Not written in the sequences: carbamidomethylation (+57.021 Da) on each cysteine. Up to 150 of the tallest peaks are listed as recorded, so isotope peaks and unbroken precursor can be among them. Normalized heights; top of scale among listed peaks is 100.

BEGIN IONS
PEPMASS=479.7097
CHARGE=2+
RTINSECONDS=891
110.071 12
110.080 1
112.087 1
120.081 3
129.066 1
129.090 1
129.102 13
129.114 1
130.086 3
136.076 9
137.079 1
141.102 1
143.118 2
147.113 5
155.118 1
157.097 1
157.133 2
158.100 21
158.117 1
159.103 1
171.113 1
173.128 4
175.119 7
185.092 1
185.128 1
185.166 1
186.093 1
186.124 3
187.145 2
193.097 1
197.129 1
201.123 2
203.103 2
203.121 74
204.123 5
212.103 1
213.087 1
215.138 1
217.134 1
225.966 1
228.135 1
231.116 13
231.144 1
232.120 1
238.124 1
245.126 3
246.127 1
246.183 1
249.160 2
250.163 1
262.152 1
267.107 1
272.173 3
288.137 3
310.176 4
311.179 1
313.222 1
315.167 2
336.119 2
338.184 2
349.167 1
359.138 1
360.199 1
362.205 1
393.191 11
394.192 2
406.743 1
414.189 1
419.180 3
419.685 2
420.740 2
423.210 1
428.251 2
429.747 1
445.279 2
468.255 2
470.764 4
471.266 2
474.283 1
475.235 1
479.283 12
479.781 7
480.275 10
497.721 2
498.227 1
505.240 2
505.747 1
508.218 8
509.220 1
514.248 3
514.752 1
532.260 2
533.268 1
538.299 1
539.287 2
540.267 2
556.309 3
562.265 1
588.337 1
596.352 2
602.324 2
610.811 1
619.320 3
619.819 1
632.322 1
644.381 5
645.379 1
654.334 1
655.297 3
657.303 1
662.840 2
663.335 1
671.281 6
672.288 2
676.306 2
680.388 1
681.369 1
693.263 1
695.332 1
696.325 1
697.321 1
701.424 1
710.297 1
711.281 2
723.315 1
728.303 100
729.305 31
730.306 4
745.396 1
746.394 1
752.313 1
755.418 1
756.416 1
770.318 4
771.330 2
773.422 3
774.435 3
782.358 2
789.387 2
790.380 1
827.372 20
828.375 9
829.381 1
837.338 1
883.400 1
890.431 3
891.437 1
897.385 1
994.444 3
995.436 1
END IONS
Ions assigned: 112.087 immonium R-NH3, 129.102 internal-VG-CO, 129.114 immonium R, 136.076 immonium Y, 137.079 immonium Y 13C, 157.097 internal-VG, 175.119 y1, 203.121 a2, 204.123 a2 13C, 231.116 b2, 232.120 b2 13C, 245.126 y2-NH3, 246.127 y2-NH3 13C, 262.152 y2, 288.137 b3, 336.119 internal-GYD, 393.191 y3, 394.192 y3 13C, 414.189 y7++, 508.218 y4, 509.220 y4 13C, 671.281 y5, 672.288 y5 13C, 710.297 y6-H2O, 711.281 y6-NH3, 728.303 y6, 729.305 y6 13C, 730.306 y6 13C2, 827.372 y7, 828.375 y7 13C, 829.381 y7 13C2
Peptide call: MVGYDMSR, very strong
PTMs: none
Chemical formula: C39H63N11O13S2
Monoisotopic mass: 957.4048 Da
Precursor mass error: +0.0 ppm
Neutral mass: 957.405 Da
Residues whose order the peaks leave open: none
Apparently also in the isolation window: KALDQLDDTEYK (3+, m/z 480.24): 147.113 y1, 310.176 y2, 313.222 b3, 428.251 b4, 540.267 y4, 556.309 b5, 655.297 y5, 770.318 y6, 883.400 y7

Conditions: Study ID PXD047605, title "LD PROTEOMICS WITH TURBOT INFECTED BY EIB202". The sample was taken from Scophthalmus maximus. Peptides were produced with trypsin as the protease. Peptides were fragmented with HCD and the spectra were recorded on Q Exactive HF.